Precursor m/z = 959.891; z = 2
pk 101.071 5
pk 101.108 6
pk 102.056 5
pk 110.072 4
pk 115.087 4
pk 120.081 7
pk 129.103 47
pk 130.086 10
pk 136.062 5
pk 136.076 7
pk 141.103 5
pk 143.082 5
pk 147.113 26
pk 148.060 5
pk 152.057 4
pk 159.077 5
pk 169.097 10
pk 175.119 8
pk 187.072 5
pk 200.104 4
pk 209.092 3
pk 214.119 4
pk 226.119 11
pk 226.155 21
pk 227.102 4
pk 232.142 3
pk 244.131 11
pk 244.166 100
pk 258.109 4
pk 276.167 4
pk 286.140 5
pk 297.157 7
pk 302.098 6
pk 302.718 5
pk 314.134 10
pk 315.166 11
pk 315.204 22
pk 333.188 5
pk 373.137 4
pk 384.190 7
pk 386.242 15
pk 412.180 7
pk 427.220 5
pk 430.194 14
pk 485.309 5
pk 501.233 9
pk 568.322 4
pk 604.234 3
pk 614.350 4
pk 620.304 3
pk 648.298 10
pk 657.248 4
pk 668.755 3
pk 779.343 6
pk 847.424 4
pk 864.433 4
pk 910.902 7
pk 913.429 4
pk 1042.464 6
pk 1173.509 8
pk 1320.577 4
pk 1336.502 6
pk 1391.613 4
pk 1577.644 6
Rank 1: KDADAFMES[+79.9663]DDEVAAPK
ID confidence: high
Modifications: phosphorylation on S9
Molecular formula: C77H120N19O34PS
Monoisotopic mass: 1917.7703 Da
Intensity explained: 81%
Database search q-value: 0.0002
Organism: Neurospora crassa
Precursor neutral mass: 1917.767 Da
Order taken from the database: K1-D2, E8-D11
Fragment matches:
147.113 → y1
244.166 → y2
315.204 → y3
386.242 → y4
485.309 → y5
614.350 → y6
244.131 → b2
315.166 → b3
430.194 → b4
501.233 → b5
648.298 → b6
779.343 → b7
129.103 → y1-H2O
130.086 → y1-NH3
226.155 → y2-H2O
913.429 → y9-H3PO4
1042.464 → y10-H3PO4
1173.509 → y11-H3PO4
1320.577 → y12-H3PO4
1391.613 → y13-H3PO4
226.119 → b2-H2O
227.102 → b2-NH3
297.157 → b3-H2O
412.180 → b4-H2O
604.234 → b11-H3PO4^2+
1336.502 → b12-H3PO4
668.755 → b12-H3PO4^2+
1577.644 → b15-H3PO4
101.108 → a1
620.304 → a6
910.902 → precursor-H3PO4^2+
115.087 → int. AA-CO
141.103 → int. AP-CO
143.082 → int. AA
159.077 → int. DA-CO
169.097 → int. AP
187.072 → int. DA
258.109 → int. ADA
302.098 → int. DAD
373.137 → int. DADA
102.056 → Imm-E
120.081 → Imm-F

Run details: Sampled organism(s): Neurospora crassa. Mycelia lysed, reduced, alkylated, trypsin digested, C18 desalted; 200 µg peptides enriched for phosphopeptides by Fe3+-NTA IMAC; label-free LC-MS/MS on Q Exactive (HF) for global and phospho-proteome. Recorded for this sample: strain: FGSC 2489; genotype: wild type; medium: Vogel's salts, pre-grown on 2% sucrose; treatment: glucomannodextrins; dose: 2 mM; time: 2 minute; extract: IMAC phosphopeptide enrichment. The peptides result from digestion with trypsin.